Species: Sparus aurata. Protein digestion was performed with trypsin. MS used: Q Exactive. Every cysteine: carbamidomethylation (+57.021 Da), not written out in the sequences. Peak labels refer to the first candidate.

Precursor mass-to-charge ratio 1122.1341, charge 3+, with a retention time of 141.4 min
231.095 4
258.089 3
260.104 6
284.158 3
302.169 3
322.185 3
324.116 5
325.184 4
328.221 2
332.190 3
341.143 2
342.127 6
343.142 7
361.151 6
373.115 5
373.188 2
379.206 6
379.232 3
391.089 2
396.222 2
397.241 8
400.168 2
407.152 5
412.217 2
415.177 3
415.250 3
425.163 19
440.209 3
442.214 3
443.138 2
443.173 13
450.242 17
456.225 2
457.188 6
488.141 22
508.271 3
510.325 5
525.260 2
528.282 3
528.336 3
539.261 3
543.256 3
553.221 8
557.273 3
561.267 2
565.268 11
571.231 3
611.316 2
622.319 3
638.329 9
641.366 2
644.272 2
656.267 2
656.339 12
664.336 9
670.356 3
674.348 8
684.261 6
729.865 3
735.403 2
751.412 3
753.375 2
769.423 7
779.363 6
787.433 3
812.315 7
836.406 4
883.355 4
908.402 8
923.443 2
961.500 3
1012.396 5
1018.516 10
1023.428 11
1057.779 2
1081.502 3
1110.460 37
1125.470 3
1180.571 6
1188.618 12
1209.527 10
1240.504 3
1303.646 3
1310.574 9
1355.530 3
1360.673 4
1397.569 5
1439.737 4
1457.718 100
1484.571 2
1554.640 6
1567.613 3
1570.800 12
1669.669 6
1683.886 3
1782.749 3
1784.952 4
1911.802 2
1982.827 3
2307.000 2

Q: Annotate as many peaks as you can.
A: 322.185 (y2+), 324.116 (b3-H2O+), 325.184 (internal PVQ), 342.127 (b3+), 373.115 (internal PCD), 379.206 (y3+), 391.089 (internal CDD), 396.222 (internal PVQA), 415.177 (a4+), 425.163 (b4-H2O+), 440.209 (internal DPVQ), 443.173 (b4+), 450.242 (y4+), 488.141 (internal PCDD), 525.260 (internal PVQAE), 553.221 (b5-H2O+), 565.268 (y5+), 571.231 (b5+), 664.336 (y6+), 684.261 (internal PCDDPV), 779.363 (y7+), 908.402 (y8+), 1023.428 (y9+), 1110.460 (y10+), 1209.527 (y11+), 1310.574 (y12+), 1397.569 (y25++), 1554.640 (y14+), 1669.669 (y15+), 1782.749 (y16+), 1911.802 (y17+), 1982.827 (y18+), 2307.000 (y21+)

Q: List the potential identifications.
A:
- [-17.0265]-QTETQPCDDPVQAELDDETVSDEDVDAGFR [very high, 99%]
Probably mixed in: MQTVTLIPGDGIGPEISSAVMK/2 at m/z 1122.59, with 260.104 (b2+), 361.151 (b3+), 561.267 (b5+), 622.319 (y6+), 674.348 (b6+), 735.403 (y7+), 787.433 (b7+), 961.500 (y9+), 1018.516 (y10+), 1188.618 (y12+), 1303.646 (y13+), 1360.673 (y14+), 1457.718 (y15+), 1570.800 (y16+), 1683.886 (y17+)